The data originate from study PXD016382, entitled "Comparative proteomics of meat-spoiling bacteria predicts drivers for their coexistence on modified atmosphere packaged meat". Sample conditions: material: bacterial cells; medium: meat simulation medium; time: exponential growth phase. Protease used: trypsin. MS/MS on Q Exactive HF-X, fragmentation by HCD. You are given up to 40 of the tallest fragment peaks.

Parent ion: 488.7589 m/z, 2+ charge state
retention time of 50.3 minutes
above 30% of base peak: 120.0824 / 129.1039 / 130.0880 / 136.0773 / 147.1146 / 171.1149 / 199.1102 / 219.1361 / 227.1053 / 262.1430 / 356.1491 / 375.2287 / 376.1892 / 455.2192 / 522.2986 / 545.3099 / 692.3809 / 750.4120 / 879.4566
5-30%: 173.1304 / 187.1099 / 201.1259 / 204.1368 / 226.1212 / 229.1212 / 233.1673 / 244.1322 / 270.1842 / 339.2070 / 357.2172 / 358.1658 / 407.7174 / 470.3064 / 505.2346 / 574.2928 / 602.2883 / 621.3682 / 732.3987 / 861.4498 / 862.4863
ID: PEEVFIDK
Match confidence: 99%
Other candidates: nothing close
Modified residues: none
Chemical formula: C45H69N9O15
Calculated monoisotopic mass: 975.4913 Da
Intensity explained: 74%
Cleavages seen: 7 of 7
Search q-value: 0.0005
Observed mass: 975.503 Da
Cleavage: one end was not made by the enzyme
Matched peaks:
imm(F)	120.0824
y_1-H2O	129.1039
y_1-NH3	130.0880
y_1	147.1146
a_2	199.1102
int EV-CO	201.1259
b_2	227.1053
int EV	229.1212
y_2-H2O	244.1322
y_2	262.1430
b_3	356.1491
y_3-H2O	357.2172
int EEV	358.1658
y_3	375.2287
int EVF	376.1892
b_4	455.2192
int EEVF	505.2346
y_4	522.2986
a_5	574.2928
b_5	602.2883
y_5	621.3682
y_6-H2O	732.3987
y_6	750.4120
y_7-H2O	861.4498
y_7	879.4566